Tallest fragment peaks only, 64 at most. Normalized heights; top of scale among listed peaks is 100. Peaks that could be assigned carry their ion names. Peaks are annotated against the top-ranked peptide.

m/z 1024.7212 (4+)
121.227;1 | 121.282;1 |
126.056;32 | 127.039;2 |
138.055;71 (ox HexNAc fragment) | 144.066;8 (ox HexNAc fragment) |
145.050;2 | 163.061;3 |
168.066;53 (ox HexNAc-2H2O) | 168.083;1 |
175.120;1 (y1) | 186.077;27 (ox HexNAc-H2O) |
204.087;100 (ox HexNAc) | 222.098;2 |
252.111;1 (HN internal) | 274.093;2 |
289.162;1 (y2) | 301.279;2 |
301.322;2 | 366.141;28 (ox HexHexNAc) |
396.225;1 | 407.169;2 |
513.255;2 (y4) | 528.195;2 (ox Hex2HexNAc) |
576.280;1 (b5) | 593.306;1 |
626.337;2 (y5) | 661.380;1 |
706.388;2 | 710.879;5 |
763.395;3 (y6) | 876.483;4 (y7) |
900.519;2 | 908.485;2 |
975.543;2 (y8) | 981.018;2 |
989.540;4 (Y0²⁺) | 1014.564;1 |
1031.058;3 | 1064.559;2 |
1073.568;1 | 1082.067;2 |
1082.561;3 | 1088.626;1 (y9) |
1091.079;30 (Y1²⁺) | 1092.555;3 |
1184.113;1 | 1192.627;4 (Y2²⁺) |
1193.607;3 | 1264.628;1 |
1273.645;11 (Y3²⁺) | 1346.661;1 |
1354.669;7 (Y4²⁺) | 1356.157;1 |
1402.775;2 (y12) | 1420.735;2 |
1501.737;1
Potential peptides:
1) NSFNISNLLVLHLSHNR plus an N-glycan near 2118 Da; its composition is open (highly likely)
Observed mass: 4094.856 Da

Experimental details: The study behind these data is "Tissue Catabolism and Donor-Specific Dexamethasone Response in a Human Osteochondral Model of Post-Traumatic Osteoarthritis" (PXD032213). Species: Homo sapiens. Experimental condition: material: articular cartilage; clinical group: normal (Collins grade 0-1); treatment: no treatment; time: 21 days culture; medium: low-glucose phenol red-free DMEM. Digestion of the proteins employed trypsin. Data were collected with HCD fragmentation on Q Exactive HF-X.